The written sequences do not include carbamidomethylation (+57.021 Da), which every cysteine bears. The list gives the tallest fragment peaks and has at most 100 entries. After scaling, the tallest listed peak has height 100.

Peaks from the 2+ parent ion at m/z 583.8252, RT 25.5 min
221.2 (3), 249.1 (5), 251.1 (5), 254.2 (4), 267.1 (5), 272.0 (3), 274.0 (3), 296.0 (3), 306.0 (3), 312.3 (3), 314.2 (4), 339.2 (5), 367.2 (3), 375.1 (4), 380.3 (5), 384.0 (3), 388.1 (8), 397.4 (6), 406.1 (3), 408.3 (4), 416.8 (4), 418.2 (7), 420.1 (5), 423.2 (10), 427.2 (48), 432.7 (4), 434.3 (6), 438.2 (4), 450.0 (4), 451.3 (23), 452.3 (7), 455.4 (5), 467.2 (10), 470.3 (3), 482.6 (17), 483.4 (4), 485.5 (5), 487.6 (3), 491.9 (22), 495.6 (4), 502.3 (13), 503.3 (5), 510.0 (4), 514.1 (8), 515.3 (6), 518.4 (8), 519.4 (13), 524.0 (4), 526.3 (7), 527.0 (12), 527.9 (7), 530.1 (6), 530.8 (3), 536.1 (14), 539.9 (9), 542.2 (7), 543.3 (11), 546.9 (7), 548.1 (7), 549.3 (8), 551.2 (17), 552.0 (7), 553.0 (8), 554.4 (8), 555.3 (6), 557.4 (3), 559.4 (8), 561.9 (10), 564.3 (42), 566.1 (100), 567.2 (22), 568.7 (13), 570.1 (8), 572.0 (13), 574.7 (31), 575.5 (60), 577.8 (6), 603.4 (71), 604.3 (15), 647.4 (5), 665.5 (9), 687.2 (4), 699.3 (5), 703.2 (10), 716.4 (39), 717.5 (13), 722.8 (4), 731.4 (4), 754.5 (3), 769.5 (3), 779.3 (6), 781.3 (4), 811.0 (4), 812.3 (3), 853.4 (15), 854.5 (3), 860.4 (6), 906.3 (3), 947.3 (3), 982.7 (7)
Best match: AIEHLTNAAAR (prob. 0.99)
PTMs: none; Molecular formula: C49H83N17O16; Mass error: +13.3 ppm; Cleavages seen: 6 of 10; Neutral mass: 1165.636 Da; Order not fixed by the main ion series: A1-I2, A8-R11
Peaks accounted for: b3 at 314.2; y4 at 388.1; a4 at 423.2; y8²⁺ at 427.2; b4 at 451.3; b4 M+1 at 452.3; y9²⁺ at 491.9; y5 at 502.3; y5 M+1 at 503.3; b5 at 564.3; parent-H2O²⁺ at 574.7; y6 at 603.4; y6 M+1 at 604.3; b6-H2O at 647.4; b6 at 665.5; y7 at 716.4; y7 M+1 at 717.5; b7 at 779.3; y8 at 853.4; y8 M+1 at 854.5

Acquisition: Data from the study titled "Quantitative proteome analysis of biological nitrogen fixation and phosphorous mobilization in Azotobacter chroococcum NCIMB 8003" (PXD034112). Recorded for this sample: organism: Azotobacter chroococcum; strain: NCIMB 8003; material: cells. The enzyme used for digestion was trypsin. Mass spectrometer Orbitrap Fusion, fragmentation CID. Low-resolution MS/MS; allow 0.5 m/z on fragment masses.